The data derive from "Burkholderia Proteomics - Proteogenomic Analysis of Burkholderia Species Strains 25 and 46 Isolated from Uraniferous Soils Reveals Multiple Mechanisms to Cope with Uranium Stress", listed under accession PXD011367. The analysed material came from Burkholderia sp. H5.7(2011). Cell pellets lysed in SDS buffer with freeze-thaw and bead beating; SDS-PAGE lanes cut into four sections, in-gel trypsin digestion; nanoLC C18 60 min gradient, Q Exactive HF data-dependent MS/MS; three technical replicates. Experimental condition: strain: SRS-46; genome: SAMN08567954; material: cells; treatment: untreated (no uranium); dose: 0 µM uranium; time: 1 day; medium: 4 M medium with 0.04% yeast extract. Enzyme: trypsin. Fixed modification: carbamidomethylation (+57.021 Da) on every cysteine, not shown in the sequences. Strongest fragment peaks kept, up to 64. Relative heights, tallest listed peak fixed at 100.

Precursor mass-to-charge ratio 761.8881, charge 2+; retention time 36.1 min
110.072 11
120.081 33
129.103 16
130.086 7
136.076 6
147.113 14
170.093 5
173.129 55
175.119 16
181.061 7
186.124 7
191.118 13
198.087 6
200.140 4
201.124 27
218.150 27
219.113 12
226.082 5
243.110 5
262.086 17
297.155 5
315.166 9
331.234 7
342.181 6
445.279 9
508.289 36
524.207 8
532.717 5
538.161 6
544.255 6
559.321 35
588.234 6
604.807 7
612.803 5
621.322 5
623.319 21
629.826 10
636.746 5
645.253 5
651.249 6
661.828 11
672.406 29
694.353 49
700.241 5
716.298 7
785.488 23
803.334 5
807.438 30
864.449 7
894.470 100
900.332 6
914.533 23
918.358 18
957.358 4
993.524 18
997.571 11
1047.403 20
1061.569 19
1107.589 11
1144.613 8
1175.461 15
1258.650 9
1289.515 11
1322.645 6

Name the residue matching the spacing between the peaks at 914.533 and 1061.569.
The peaks are 147.036 apart, matching methionine (M) with oxidation with residue mass 147.035.

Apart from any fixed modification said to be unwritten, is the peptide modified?
Yes, the peptide carries oxidation on M4 and oxidation on M5.

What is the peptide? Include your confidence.
TVNM[+15.9949]M[+15.9949]ELINNIAK (prob. 0.99)

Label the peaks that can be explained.
173.129 is a(2), 559.321 is y(5), 672.406 is y(6), 218.150 is y(2), 201.124 is b(2), 785.488 is y(7), 914.533 is y(8), 1061.569 is y(9), 129.103 is y(1)-H2O, 147.113 is y(1), 997.571 is y(9)-CH4SO, 661.828 is y(11)^2, 629.826 is y(11)-CH4SO^2, 1258.650 is y(11)-CH4SO, 315.166 is b(3), 445.279 is y(4), 604.807 is y(10)^2, 331.234 is y(3), 130.086 is y(1)-NH3, 538.161 is internal NM[+15.9949]M[+15.9949]E, 1322.645 is y(11), 297.155 is b(3)-H2O, 200.140 is y(2)-H2O

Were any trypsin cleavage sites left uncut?
Zero missed sites.

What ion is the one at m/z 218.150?
m/z: 218.150 | Ion: y(2) | Description: the last 2 residues (AK), charge 1+

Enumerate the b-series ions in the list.
b2 and b3.

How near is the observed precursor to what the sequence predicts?
Calculated m/z: 761.8838; error: +5.6 ppm.